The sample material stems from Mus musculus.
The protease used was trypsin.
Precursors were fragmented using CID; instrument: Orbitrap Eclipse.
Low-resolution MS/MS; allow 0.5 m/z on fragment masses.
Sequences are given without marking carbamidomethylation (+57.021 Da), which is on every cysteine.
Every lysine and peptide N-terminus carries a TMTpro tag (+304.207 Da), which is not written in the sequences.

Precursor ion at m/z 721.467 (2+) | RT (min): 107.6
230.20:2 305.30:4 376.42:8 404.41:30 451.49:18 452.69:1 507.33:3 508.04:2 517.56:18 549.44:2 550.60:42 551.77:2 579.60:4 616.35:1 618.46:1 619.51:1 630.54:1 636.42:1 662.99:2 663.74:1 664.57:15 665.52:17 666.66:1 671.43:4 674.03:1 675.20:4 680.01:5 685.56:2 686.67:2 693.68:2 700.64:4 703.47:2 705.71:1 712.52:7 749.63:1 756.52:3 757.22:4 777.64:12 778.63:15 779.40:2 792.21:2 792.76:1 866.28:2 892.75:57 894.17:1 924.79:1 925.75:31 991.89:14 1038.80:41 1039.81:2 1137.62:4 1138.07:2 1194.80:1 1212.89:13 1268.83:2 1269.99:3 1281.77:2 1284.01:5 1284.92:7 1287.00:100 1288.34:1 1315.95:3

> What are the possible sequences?
VIFLDVK [confident]

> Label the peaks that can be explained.
a1 376.42, b1 404.41, y1 451.49, b2 517.56, y2 550.60, y2 M+1 551.77, b3 664.57, y3 665.52, y3 M+1 666.66, precursor-18^2 712.52, b4 777.64, y4 778.63, b5 892.75, y5 925.75, b6 991.89, y6 1038.80, y6 M+1 1039.81

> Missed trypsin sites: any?
None.

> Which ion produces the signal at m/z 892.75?
The signal at m/z 892.75 is annotated b5: the first 5 residues (VIFLD), charge 1+.

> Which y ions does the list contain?
y1, y2, y3, y4, y5 and y6.

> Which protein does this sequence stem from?
Alpha-crystallin A chain (Cryaa, P24622), residues 95 to 101.